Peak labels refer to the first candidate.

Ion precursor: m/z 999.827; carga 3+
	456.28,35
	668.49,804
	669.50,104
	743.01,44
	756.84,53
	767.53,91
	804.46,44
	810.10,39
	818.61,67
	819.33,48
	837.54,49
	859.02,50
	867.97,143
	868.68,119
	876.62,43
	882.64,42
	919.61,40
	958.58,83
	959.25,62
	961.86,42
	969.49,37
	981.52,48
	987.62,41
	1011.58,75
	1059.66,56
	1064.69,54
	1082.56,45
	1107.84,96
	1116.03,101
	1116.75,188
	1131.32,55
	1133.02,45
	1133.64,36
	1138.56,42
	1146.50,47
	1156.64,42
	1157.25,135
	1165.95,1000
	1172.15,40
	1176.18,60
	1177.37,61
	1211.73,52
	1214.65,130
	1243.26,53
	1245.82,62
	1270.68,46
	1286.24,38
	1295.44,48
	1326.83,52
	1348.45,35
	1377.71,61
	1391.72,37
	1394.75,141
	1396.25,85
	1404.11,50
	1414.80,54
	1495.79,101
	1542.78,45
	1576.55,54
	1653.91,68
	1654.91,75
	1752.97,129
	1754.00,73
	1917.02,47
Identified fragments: y6 at 668.49, y7 at 767.53, y8 at 882.64, y9 at 1011.58, y10 at 1082.56, y11 at 1245.82, y20++ at 1172.15, b12 at 1394.75, b13 at 1495.79, b15 at 1653.91, b16 at 1752.97, b17++ at 958.58, b20++ at 1116.03, b21++ at 1165.95, y10-H2O at 1064.69, y12-H2O at 1326.83, y14-H2O++ at 743.01, b9-NH3 at 987.62, b12-NH3 at 1377.71, b16-H2O++ at 867.97, b21-H2O++ at 1156.64, y6 M+1 at 669.50, b15 M+1 at 1654.91, b16 M+1 at 1754.00
Suggested sequence: LANEGGIYWQYVTGTVYAEDVPGPLER
Assignment confidence: near certain, 99%
PTMs: none
Monoisotopic mass: 2996.4556 Da
Explained intensity: 59%
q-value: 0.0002
Observed mass: 2996.459 Da
Order taken from the database: L1-I7, Y8-V12, G14-T15, P22-R27

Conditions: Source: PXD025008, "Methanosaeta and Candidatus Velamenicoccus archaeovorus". Sample conditions: run type: fraction series; organism: Methanosaeta and Candidatus Velamenicoccus archaeovorus (enrichment culture); material: cells; medium: methanogenic medium with limonene as carbon source; extract: 10 000 S pellet (10kS cells); fraction: gel slice 04. Proteolytic enzyme: trypsin. Spectra were acquired by CID fragmentation; the instrument was LTQ Orbitrap Velos. Fragments were measured at unit resolution, so match them within 0.5 m/z.